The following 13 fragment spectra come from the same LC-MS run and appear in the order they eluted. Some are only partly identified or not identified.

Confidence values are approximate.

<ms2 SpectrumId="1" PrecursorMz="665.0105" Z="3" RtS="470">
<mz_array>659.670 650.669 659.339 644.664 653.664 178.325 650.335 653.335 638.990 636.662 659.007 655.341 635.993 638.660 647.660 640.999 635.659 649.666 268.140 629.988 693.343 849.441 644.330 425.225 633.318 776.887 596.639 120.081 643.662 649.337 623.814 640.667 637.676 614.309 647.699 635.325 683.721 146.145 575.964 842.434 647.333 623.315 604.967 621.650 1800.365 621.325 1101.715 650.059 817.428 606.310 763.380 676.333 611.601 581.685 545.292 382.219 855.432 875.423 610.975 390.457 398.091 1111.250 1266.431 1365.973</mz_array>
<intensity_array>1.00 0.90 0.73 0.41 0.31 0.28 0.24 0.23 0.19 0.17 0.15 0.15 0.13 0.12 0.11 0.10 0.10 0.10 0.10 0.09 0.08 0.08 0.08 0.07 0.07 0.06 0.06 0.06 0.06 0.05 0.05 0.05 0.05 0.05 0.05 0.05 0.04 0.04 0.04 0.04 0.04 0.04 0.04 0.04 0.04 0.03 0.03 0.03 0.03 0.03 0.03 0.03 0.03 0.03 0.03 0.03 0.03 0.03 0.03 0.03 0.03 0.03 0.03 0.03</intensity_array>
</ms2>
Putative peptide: no reliable match

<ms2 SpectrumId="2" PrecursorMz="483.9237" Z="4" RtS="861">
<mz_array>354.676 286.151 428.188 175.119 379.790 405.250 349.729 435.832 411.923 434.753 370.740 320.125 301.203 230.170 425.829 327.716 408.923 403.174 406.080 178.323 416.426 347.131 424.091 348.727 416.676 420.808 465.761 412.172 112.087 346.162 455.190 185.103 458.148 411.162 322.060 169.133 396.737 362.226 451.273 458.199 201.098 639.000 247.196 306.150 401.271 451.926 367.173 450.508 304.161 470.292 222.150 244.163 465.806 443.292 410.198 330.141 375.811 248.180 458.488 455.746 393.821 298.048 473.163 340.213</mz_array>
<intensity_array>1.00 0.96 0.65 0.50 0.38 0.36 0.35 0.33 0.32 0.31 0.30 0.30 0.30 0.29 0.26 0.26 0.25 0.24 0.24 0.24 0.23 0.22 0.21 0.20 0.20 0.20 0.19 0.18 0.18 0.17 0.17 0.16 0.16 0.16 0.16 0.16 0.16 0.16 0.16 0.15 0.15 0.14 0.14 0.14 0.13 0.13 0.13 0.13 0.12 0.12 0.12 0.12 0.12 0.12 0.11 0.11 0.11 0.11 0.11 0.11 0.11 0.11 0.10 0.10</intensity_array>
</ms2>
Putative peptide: unidentified

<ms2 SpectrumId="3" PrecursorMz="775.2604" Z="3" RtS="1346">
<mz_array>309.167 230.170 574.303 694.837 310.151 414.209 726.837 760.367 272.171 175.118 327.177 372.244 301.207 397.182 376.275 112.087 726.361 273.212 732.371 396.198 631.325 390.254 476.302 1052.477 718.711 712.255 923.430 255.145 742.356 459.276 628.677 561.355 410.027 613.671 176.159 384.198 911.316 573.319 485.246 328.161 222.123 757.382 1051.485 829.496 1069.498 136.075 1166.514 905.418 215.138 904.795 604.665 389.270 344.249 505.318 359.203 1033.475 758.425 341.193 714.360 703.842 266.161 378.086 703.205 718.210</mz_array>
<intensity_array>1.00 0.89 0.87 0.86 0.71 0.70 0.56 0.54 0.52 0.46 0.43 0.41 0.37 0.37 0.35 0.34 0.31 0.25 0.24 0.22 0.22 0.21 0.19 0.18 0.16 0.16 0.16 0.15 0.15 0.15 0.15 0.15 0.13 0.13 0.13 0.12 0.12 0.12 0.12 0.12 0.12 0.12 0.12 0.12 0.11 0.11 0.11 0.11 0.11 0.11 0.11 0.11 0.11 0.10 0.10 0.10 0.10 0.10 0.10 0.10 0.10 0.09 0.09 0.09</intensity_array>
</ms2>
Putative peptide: unassigned

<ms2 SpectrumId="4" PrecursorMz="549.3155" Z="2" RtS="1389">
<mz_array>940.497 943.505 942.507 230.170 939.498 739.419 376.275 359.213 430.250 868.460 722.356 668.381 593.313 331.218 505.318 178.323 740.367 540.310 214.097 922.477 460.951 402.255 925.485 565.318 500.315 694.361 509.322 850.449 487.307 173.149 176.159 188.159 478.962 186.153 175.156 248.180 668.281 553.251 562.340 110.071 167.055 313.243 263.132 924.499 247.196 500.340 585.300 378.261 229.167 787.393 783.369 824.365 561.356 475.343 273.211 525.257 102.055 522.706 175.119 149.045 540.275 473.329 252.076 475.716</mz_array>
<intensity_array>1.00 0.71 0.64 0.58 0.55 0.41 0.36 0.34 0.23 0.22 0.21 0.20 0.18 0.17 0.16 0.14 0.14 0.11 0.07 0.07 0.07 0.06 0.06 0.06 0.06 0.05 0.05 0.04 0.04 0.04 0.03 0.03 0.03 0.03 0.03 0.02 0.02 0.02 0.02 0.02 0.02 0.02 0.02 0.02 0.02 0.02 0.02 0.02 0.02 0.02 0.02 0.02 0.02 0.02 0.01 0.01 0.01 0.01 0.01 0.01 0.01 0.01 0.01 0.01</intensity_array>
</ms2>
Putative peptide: no peptide assigned

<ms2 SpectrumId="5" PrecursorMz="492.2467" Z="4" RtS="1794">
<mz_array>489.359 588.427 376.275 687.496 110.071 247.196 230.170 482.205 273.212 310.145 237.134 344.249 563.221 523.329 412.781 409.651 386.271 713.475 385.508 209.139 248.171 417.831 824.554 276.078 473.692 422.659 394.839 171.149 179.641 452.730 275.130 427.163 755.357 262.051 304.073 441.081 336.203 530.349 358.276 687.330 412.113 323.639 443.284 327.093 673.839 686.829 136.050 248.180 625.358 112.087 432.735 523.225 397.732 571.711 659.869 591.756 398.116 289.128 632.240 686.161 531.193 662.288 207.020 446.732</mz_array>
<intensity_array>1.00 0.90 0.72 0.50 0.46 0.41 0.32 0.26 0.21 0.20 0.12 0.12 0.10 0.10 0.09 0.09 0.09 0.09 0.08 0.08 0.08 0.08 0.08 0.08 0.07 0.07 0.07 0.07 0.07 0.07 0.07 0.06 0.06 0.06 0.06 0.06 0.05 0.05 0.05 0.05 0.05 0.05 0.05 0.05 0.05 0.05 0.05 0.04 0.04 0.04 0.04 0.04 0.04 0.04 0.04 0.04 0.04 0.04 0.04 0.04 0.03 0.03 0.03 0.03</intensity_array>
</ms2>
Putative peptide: no peptide assigned

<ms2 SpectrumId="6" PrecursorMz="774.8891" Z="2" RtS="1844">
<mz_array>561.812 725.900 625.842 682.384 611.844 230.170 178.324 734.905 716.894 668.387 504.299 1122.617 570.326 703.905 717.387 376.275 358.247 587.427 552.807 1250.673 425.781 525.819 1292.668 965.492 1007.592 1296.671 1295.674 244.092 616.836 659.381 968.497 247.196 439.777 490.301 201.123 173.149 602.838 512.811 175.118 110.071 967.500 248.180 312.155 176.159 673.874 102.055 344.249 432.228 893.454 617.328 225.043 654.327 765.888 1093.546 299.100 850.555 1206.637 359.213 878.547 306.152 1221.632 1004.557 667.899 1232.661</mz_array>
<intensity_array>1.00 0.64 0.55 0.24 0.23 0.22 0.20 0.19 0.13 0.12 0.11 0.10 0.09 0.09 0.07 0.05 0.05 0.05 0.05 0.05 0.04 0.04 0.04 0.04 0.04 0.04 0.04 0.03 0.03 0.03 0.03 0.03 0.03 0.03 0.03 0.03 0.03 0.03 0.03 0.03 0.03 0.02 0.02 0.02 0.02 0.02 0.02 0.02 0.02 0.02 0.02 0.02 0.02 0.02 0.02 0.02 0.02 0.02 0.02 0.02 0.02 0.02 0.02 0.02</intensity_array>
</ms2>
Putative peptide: [+229.1629]-K[+229.1629]QYEDQLS[+79.9663] (0.75) or other (0.25)
Fragment ions: 299.100 y(2), 587.427 b(1), 878.547 b(3), 1007.592 b(4), 504.299 b(4)(2+), 1122.617 b(5), 561.812 b(5)(2+), 1250.673 b(6), 625.842 b(6)(2+), 682.384 b(7)(2+), 201.123 y(2)-H3PO4, 552.807 b(5)-H2O(2+), 1232.661 b(6)-H2O, 616.836 b(6)-H2O(2+), 617.328 b(6)-NH3(2+), 673.874 b(7)-NH3(2+), 850.555 a(3), 725.900 prec-H3PO4(2+), 765.888 prec-H2O(2+), 244.092 int. DQ, 102.055 imm. E, 230.170 cleaved tag

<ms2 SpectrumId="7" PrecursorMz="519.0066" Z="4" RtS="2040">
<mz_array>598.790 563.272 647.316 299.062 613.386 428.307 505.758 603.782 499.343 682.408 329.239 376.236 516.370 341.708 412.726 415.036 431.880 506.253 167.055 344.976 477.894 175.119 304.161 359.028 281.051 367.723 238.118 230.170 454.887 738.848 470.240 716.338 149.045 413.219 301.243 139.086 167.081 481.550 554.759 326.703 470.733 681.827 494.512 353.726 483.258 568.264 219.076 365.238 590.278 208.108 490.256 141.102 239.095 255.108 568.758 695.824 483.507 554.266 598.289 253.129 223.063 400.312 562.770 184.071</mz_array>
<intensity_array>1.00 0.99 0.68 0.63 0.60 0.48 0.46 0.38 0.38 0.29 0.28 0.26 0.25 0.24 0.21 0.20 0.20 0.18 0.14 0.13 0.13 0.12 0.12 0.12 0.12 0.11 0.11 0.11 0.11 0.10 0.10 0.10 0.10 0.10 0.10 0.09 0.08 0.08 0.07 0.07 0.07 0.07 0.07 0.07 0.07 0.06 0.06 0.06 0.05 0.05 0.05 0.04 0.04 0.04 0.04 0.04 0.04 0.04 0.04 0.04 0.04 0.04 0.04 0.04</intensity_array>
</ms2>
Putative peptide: no confident match

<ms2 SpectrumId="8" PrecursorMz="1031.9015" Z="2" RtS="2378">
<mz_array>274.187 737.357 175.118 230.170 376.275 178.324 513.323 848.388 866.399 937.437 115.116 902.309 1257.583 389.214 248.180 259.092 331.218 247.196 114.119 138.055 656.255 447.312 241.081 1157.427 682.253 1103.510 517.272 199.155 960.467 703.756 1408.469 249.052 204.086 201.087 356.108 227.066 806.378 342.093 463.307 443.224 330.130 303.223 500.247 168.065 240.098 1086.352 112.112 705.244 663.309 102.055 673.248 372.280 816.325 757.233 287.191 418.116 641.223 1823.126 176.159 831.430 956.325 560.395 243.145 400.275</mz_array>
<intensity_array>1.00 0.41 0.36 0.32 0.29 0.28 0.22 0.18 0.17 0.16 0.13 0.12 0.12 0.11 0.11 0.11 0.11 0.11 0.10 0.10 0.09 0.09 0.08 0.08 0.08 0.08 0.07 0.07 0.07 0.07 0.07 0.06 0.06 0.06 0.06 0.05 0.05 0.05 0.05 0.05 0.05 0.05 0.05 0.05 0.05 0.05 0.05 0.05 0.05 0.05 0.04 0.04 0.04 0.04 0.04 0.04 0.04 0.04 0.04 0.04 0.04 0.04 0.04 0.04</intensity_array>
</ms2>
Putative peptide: not identified

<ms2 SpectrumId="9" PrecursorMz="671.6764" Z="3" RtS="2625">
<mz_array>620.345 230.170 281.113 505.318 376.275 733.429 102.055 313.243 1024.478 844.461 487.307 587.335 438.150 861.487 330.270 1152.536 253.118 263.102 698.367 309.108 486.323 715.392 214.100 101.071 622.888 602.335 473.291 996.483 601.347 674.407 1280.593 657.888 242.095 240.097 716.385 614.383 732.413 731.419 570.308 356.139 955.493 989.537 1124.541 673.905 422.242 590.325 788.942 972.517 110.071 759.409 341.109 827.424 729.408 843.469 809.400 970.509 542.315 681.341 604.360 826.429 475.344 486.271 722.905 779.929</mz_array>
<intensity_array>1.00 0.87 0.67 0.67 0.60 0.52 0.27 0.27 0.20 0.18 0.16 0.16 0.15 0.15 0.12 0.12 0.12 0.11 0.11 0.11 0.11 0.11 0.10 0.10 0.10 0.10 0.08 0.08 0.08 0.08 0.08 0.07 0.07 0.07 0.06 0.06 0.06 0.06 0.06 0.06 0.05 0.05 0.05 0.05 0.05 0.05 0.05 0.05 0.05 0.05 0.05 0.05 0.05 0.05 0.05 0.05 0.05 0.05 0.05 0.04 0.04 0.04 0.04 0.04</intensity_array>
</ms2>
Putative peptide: unassigned

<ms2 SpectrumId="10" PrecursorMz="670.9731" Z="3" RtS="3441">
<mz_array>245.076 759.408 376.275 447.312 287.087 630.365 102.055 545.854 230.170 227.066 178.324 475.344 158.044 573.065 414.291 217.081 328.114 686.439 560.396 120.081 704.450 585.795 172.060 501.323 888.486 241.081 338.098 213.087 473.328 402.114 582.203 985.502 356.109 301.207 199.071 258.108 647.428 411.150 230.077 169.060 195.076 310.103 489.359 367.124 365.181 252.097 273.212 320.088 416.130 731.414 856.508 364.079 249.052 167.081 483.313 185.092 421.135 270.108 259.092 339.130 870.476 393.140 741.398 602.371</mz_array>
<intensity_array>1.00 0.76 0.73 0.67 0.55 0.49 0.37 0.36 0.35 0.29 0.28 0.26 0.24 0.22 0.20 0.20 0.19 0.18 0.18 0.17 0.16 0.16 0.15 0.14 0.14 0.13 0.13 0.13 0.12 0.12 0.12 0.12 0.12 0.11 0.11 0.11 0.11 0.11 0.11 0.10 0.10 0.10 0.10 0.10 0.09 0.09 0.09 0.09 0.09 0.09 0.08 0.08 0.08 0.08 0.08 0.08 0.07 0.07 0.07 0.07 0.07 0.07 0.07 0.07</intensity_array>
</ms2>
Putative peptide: unidentified

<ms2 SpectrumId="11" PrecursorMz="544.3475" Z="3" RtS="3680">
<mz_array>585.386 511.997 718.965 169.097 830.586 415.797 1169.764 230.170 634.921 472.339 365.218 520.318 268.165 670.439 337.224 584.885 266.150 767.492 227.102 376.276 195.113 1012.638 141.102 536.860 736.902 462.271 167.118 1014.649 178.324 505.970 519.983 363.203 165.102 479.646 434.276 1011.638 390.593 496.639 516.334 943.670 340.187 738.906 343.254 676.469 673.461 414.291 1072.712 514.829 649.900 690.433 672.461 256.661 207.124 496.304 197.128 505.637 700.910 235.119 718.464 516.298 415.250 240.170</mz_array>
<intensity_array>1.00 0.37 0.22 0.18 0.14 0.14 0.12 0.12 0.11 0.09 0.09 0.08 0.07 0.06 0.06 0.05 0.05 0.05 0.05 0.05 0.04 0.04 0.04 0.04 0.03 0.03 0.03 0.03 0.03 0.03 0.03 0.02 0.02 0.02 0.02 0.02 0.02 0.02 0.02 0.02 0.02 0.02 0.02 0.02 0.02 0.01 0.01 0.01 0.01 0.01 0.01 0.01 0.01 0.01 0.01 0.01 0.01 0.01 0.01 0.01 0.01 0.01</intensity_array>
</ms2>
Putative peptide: unidentified

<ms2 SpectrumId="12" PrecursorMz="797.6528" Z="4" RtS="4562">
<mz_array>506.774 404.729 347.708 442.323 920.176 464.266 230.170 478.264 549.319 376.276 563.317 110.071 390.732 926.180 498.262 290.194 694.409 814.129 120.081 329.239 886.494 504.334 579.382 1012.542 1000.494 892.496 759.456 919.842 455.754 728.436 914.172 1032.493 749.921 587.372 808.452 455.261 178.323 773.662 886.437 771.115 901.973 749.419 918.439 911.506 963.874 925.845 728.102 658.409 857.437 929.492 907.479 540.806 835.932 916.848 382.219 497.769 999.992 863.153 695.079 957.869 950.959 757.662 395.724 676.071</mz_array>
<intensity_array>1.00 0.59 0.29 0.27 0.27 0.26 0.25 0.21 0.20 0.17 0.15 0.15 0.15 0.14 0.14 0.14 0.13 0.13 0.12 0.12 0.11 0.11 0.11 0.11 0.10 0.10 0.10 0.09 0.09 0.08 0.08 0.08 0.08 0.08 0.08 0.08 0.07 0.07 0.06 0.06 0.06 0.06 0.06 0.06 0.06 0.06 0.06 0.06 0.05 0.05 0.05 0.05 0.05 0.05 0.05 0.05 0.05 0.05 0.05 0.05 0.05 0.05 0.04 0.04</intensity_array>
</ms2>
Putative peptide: none found

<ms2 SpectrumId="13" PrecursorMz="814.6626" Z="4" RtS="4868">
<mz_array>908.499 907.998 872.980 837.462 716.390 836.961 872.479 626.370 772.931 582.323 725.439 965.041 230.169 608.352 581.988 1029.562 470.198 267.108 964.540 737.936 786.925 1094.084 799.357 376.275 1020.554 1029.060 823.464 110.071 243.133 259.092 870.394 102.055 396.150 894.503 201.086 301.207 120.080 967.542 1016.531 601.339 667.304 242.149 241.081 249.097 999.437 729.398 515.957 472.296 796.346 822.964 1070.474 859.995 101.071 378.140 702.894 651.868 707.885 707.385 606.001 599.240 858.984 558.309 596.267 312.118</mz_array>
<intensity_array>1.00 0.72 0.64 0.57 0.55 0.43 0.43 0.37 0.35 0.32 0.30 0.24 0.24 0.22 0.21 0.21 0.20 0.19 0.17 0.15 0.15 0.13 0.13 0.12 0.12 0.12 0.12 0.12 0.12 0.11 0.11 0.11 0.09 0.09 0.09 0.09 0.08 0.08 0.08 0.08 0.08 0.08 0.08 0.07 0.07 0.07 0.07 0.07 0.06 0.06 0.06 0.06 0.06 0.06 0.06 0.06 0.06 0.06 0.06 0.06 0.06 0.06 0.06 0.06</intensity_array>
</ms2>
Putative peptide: unassigned

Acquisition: The sample material stems from Mus musculus. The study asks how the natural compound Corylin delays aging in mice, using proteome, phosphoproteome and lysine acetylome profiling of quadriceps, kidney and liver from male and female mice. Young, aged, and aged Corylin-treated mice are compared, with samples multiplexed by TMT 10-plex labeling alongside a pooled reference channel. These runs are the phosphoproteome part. Recorded for this sample: strain: C57BL/6J; material: quadriceps muscle; extract: TiO2 phosphopeptide enrichment (acetyl-lysine flow-through); sex: female; mixed groups: young, aged, aged + Corylin, pooled reference. The sample was digested using trypsin. The instrument used was Orbitrap Fusion Lumos.